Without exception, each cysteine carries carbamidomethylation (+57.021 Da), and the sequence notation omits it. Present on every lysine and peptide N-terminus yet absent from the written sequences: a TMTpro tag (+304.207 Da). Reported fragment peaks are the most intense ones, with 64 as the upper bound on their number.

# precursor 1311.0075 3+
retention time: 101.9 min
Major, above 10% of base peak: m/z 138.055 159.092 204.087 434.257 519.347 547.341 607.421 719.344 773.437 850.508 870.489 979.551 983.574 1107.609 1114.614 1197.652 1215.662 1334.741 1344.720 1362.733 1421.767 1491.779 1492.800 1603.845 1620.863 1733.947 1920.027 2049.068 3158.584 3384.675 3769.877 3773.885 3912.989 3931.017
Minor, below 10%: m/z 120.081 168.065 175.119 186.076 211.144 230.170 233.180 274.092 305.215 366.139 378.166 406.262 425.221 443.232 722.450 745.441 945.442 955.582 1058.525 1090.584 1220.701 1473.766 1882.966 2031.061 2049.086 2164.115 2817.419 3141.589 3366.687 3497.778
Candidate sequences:
* ELPEPLMTFELYDEWIQASNIQEQDKR | 0.99
Mods: only the fixed ones | Formula: C164[13C]14H274N38[15N]4O55S | Mass error: +0.0 ppm | Share of listed intensity explained: 84% | Bonds covered: 23 of 26 | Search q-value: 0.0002 | Protein's organism: Rattus norvegicus | Observed mass: 3930.001 Da | Stretches of unproven order: P3-E4, L11-D13
Peak annotations: b4 = 773.437; precursor = 3931.017; b2 = 547.341; y2 = 607.421; y11 = 1620.863; b1 = 434.257; b6 = 983.574; b7 = 1114.614; y10 = 1492.800; y9 = 1421.767; y12 = 1733.947; y11-NH3 = 1603.845; b8-H2O = 1197.652; b8 = 1215.662; y13 = 1920.027; b9-H2O = 1344.720; b10 = 1491.779; y6 = 1107.609; y25 = 3384.675; y8 = 1334.741; y23 = 3158.584; y14 = 2049.068; y5 = 979.551; b5 = 870.489; y4 = 850.508; b9 = 1362.733; a2 = 519.347; int. PLMTFE = 719.344; W immonium = 159.092; y7 = 1220.701; intact tag = 305.215; y1 = 175.119; F immonium = 120.081; a4 = 745.441; a1 = 406.262; int. TFE = 378.166; y25-H2O = 3366.687; b10-H2O = 1473.766; a6 = 955.582; y26 = 3497.778; int. LP = 211.144; y3 = 722.450; y6-NH3 = 1090.584; y14-H2O = 2031.061; y20 = 2817.419; int. PLMT = 443.232

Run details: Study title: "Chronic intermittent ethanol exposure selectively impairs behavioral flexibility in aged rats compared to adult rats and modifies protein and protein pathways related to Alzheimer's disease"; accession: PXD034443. The sample was prepared from Rattus norvegicus. The sample: material: hippocampus; time: aged (70 weeks old at start); tmt mix: ethanol gavage and water gavage rats; fraction: 23. Proteins were subjected to digestion with trypsin. Data were collected on Q Exactive HF.